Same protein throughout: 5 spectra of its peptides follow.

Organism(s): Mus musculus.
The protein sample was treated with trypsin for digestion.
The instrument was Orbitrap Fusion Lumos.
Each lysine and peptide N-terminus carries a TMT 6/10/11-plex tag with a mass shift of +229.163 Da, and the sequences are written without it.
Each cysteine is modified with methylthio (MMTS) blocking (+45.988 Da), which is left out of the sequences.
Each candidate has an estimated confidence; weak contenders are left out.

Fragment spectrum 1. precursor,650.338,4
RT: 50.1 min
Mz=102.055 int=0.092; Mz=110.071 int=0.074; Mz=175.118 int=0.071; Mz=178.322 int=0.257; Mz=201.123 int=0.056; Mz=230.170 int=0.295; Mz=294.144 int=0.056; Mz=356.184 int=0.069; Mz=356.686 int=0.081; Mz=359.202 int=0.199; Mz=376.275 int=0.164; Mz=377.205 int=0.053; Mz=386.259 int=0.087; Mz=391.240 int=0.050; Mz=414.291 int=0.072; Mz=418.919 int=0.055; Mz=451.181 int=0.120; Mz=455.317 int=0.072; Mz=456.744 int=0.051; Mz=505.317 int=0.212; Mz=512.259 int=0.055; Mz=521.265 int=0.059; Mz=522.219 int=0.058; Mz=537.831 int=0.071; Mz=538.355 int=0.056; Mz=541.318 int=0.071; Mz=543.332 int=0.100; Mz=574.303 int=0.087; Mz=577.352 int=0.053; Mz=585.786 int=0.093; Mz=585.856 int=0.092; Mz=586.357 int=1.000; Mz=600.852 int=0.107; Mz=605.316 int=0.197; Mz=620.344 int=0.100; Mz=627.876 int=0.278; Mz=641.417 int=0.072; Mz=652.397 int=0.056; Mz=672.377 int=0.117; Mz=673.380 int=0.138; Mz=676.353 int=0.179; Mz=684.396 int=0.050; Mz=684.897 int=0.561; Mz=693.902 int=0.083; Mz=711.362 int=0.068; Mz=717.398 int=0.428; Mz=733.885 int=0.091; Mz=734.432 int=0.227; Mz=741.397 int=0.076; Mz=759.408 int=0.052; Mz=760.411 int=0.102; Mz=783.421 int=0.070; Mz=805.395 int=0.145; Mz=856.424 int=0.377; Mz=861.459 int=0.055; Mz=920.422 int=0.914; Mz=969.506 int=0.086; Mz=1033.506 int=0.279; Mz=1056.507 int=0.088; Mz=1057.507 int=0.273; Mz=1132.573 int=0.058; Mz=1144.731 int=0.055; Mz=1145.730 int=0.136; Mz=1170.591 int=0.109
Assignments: y_1 = 376.275, y_2 = 505.317, y_3 = 620.344, y_4 = 717.398, y_4 2+ = 359.202, y_5 2+ = 537.831, y_6 2+ = 586.357, y_6 3+ = 391.240, y_8 2+ = 733.885, y_9 2+ = 783.421, b_1 = 377.205, b_3 = 605.316, b_4 = 676.353, b_5 = 805.395, b_6 = 920.422, b_7 = 1033.506, b_8 = 1132.573, y_6-H2O 2+ = 577.352, y_7-H3PO4 2+ = 627.876, y_8-H3PO4 2+ = 684.897, y_9-H3PO4 2+ = 734.432, b_3-CH4SO = 541.318, b_5-CH4SO = 741.397, b_6-CH4SO = 856.424, b_7-CH4SO = 969.506, internal PK = 455.317, imm(E) = 102.055, cleaved tag = 230.170
Candidates, best first:
- M(ox)LDAEDIVNT(ph)PKPDEK | 99%

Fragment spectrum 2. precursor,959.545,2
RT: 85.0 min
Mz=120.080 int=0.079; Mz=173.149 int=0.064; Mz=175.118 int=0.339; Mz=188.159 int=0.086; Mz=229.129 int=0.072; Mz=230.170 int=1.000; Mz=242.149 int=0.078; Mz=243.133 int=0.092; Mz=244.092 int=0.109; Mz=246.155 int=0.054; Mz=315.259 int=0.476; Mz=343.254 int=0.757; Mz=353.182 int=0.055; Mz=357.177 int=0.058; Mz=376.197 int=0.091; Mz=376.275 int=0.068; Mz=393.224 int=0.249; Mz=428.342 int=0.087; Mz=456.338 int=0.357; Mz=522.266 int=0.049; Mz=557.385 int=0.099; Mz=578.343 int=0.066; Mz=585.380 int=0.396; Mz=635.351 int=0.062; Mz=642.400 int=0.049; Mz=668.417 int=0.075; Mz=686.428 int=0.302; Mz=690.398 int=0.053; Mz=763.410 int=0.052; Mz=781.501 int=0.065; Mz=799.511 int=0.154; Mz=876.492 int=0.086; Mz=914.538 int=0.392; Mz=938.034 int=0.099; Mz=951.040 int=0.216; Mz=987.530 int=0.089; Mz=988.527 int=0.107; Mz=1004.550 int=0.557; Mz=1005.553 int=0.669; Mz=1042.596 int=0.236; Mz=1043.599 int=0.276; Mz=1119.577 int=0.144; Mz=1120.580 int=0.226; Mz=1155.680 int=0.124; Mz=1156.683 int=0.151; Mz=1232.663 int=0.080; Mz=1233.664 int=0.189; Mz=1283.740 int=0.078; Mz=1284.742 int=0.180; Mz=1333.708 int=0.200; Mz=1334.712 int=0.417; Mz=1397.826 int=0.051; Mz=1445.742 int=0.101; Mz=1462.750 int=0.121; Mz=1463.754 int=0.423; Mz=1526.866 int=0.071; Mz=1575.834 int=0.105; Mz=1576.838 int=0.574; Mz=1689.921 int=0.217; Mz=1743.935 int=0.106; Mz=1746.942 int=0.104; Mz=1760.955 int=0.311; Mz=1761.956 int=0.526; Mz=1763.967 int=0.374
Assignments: y_1 = 175.118, y_2 = 246.155, y_3 = 393.224, y_4 = 522.266, y_5 = 635.351, y_6 = 763.410, y_7 = 876.492, y_8 = 1004.550, y_9 = 1119.577, y_10 = 1232.663, y_11 = 1333.708, y_12 = 1462.750, y_13 = 1575.834, b_1 = 343.254, b_2 = 456.338, b_3 = 585.380, b_4 = 686.428, b_5 = 799.511, b_6 = 914.538, b_7 = 1042.596, b_8 = 1155.680, b_9 = 1283.740, y_2-NH3 = 229.129, y_3-NH3 = 376.197, y_8-NH3 = 987.530, b_4-H2O = 668.417, b_5-H2O = 781.501, a_1 = 315.259, a_2 = 428.342, a_3 = 557.385, precursor-NH3 2+ = 951.040, internal QL = 242.149, internal LE = 243.133, internal DQ = 244.092, internal IDQ = 357.177, imm(F) = 120.080, cleaved tag = 230.170, y_8-NH3 isotope = 988.527, y_8 isotope = 1005.553, b_7 isotope = 1043.599, b_8 isotope = 1156.683
Candidates, best first:
- LLETIDQLQLEFAR | 99%

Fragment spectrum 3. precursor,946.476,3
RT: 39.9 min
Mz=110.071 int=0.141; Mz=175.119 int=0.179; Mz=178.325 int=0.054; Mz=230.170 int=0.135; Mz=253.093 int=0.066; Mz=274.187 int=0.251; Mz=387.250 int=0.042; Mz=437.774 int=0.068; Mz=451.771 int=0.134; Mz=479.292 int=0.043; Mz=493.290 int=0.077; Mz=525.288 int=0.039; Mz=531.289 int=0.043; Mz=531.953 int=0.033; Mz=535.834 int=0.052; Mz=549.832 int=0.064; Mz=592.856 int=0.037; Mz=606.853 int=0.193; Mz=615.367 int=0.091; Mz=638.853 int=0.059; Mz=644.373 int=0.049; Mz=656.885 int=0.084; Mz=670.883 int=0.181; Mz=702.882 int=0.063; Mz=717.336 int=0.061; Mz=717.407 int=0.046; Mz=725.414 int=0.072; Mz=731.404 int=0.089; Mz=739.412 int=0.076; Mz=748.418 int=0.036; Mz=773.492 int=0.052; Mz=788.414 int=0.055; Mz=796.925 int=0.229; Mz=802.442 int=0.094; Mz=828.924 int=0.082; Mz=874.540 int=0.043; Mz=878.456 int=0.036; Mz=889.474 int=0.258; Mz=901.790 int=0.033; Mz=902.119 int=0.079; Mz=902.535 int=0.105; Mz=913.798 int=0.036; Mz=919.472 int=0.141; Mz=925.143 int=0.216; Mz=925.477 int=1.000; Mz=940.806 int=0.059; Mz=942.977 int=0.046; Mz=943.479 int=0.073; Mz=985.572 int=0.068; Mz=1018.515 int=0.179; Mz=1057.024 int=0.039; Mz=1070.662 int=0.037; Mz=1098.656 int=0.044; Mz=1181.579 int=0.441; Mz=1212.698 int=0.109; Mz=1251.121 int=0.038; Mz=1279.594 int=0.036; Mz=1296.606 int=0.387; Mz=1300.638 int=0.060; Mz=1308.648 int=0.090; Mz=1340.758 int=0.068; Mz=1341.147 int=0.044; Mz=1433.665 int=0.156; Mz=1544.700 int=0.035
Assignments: y_1 = 175.119, y_2 = 274.187, y_4 = 531.289, y_5 = 644.373, y_6 = 731.404, y_7 = 802.442, y_8 = 889.474, y_9 = 1018.515, y_10 = 1181.579, y_11 = 1296.606, y_12 = 1433.665, y_12 2+ = 717.336, b_3 = 773.492, b_3 2+ = 387.250, b_4 = 902.535, b_4 2+ = 451.771, b_5 2+ = 525.288, b_7 2+ = 638.853, b_8 2+ = 702.882, b_10 2+ = 828.924, y_13-NH3 = 1544.700, b_5-CH4SO = 985.572, b_6-CH4SO = 1098.656, b_7-CH4SO = 1212.698, b_8-CH4SO = 1340.758, a_4 = 874.540, precursor-CH4SO 3+ = 925.143, precursor-NH3 3+ = 940.806, internal HD = 253.093, imm(H) = 110.071, cleaved tag = 230.170
Candidates, best first:
- GKEEM(ox)LNQHDYESASLQEVR | 99%

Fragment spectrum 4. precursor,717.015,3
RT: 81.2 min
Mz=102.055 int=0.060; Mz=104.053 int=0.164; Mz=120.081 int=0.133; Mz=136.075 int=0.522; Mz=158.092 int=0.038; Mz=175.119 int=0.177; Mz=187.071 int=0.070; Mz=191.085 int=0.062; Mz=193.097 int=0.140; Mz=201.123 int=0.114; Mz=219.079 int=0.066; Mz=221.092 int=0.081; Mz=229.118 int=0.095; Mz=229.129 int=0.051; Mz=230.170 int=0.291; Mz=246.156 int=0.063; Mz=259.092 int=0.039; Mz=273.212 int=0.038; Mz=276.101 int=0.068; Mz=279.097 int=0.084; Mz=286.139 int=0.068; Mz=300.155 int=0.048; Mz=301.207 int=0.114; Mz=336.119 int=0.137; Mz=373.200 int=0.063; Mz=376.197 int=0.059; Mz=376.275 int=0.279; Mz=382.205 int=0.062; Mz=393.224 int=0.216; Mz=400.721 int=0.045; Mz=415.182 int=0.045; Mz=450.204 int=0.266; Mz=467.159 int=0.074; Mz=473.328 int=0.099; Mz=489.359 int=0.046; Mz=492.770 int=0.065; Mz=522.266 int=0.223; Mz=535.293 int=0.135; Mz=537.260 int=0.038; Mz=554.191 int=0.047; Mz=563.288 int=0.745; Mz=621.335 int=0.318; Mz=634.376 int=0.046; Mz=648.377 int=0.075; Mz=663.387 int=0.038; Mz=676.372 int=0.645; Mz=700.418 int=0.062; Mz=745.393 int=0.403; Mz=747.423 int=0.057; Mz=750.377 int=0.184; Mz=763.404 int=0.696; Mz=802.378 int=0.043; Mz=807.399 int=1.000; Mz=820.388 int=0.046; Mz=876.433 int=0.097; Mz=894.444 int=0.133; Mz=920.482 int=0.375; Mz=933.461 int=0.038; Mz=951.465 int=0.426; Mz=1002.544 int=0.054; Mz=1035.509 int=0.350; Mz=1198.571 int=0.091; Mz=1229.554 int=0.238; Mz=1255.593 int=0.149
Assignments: y_1 = 175.119, y_2 = 246.156, y_3 = 393.224, y_4 = 522.266, y_5 = 621.335, y_6 = 750.377, y_7 = 807.399, y_8 = 920.482, y_9 = 1035.509, y_10 = 1198.571, y_11 = 1255.593, b_1 = 301.207, b_2 = 450.204, b_3 = 563.288, b_4 = 676.372, b_5 = 763.404, b_6 = 894.444, b_7 = 951.465, b_9 = 1229.554, y_1-NH3 = 158.092, y_2-NH3 = 229.129, y_3-NH3 = 376.197, b_5-H2O = 745.393, b_6-H2O = 876.433, b_7-H2O = 933.461, a_1 = 273.212, a_3 = 535.293, a_4 = 648.377, internal GE = 187.071, internal SM-CO = 191.085, internal GY-CO = 193.097, internal IS = 201.123, internal SM = 219.079, internal GY = 221.092, internal DL = 229.118, internal SMG = 276.101, internal YD = 279.097, internal DLG = 286.139, internal LGE = 300.155, internal GYD = 336.119, internal DLGE = 415.182, internal MGYD = 467.159, imm(E) = 102.055, imm(M) = 104.053, imm(F) = 120.081, imm(Y) = 136.075, cleaved tag = 230.170
Candidates, best first:
- ACLISMGYDLGEVEFAR | 99%

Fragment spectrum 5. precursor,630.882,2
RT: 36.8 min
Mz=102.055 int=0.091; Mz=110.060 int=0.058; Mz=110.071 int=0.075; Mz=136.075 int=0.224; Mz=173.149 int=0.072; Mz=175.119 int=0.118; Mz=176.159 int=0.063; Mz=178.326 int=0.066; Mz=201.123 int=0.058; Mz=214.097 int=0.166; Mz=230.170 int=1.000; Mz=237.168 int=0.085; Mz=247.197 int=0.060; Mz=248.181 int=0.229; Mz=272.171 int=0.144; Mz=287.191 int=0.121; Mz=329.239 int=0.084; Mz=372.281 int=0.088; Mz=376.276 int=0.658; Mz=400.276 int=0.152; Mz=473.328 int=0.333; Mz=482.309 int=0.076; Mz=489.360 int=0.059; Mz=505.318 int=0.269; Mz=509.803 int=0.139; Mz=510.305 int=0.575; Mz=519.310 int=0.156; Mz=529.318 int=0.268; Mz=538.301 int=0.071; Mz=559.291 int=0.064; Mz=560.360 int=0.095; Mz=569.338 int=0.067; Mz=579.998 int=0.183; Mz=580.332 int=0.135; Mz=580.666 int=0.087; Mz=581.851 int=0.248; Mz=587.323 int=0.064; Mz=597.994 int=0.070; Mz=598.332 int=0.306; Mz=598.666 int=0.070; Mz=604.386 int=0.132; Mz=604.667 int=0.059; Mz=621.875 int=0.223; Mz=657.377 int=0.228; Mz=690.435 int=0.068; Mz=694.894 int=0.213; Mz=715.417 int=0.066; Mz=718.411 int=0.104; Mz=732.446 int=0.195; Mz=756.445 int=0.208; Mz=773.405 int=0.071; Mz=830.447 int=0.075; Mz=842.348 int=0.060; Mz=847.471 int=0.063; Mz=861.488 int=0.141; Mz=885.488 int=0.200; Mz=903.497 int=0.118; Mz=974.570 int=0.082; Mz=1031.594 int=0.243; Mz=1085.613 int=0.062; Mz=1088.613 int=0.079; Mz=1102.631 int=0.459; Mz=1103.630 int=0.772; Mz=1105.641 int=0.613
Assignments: y_1 = 376.276, y_2 = 505.318, y_3 = 604.386, y_4 = 732.446, y_5 = 861.488, y_6 = 974.570, b_1 = 287.191, b_2 = 400.276, b_3 = 529.318, b_4 = 657.377, b_5 = 756.445, b_6 = 885.488, y_4-NH3 = 715.417, a_2 = 372.281, precursor-H2O 2+ = 621.875, imm(E) = 102.055, cleaved tag = 230.170
Candidates, best first:
- GLEQVEK | 99%

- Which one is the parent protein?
  Alpha-actinin-3 (Actn3, O88990).

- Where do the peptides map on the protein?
  MLDAEDIVNTPKPDEK (234-249), GLEQVEK (383-389), GKEEMLNQHDYESASLQEVR (425-444), LLETIDQLQLEFAR (516-529), ACLISMGYDLGEVEFAR (786-802).

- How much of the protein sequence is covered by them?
  covered=74; length=900 residues; coverage=8%